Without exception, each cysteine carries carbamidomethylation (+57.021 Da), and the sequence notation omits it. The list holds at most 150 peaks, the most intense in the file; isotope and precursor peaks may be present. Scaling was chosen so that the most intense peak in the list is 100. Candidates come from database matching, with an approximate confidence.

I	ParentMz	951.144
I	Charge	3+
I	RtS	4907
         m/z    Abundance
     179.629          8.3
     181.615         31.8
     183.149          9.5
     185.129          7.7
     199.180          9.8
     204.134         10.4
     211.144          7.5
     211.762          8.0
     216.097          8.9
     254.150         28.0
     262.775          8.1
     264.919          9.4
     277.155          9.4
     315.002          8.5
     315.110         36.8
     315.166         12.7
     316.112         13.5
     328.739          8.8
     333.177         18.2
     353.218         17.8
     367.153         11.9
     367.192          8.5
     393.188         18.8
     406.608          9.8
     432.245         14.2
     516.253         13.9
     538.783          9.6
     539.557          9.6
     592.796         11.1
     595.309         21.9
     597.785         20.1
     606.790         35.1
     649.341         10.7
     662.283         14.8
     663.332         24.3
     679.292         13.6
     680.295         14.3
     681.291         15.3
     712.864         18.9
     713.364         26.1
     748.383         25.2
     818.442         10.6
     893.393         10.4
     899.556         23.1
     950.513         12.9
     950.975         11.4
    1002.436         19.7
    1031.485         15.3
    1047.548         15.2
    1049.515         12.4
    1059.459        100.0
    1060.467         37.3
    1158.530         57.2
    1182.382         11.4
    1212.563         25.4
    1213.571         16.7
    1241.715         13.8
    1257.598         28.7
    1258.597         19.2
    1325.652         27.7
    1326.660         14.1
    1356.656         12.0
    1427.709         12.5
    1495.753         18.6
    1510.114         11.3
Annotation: y2 +GK at 204.134, y3 +E at 333.177, y4 +V at 432.245, y5 +Y at 595.309, y8 +EYD at 1002.436, y9 +G at 1059.459, y10 +V at 1158.530, y11 +V at 1257.598, y12 +V at 1356.656, y13 +A at 1427.709, b9 at 1049.515, b10 +Y at 1212.563, b10^2 at 606.790, b11 +L at 1325.652, b11^2 at 663.332, b12^2 +V at 712.864, b13 +A at 1495.753, b13^2 at 748.383, y3-H2O at 315.166, b6-NH3 at 713.364, b9-H2O at 1031.485, b9-H2O^2 at 516.253, b10-H2O^2 at 597.785, PI-CO internal at 183.149, PI internal at 211.144, YL internal at 277.155, y9 13C at 1060.467, b10 13C at 1213.571, y11 13C at 1258.597, b11 13C at 1326.660
Proposed peptide: FDRTPIMSTYLVAVVVGEYDYVEGK - 99%
PTMs: none | Intensity explained: 59% | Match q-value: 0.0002 | Neutral mass: 2850.410 Da

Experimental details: Material from Drosophila melanogaster was analysed. Recorded for this sample: material: ovary; extract: streptavidin-enriched biotinylated peptides. The peptides result from digestion with trypsin. Measured on Orbitrap Eclipse (HCD).